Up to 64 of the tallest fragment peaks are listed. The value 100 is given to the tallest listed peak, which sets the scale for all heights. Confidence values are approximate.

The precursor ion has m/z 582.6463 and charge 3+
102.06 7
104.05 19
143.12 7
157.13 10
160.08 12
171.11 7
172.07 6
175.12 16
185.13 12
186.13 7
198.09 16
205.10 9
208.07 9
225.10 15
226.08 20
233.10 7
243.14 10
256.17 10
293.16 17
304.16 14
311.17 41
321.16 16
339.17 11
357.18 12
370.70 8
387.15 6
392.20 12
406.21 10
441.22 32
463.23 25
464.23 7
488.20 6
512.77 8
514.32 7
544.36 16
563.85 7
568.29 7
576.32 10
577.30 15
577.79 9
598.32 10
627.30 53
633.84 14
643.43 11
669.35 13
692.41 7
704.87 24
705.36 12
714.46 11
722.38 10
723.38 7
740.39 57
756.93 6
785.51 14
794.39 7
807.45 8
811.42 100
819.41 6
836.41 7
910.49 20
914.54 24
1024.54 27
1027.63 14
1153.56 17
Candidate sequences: unknown
Precursor neutral mass: 1744.917 Da

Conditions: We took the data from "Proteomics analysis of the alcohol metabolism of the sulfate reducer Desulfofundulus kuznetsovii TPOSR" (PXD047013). The sample comes from Desulfofundulus sp. TPOSR. The sample: strain: TPOSR (DSM 110707); genome: GCF_011393055.1; material: cells; treatment: lactate (20 mM) as electron donor; time: mid-exponential phase. Protein cleavage by trypsin. Which instrument and fragmentation? Orbitrap Exploris 480 and HCD.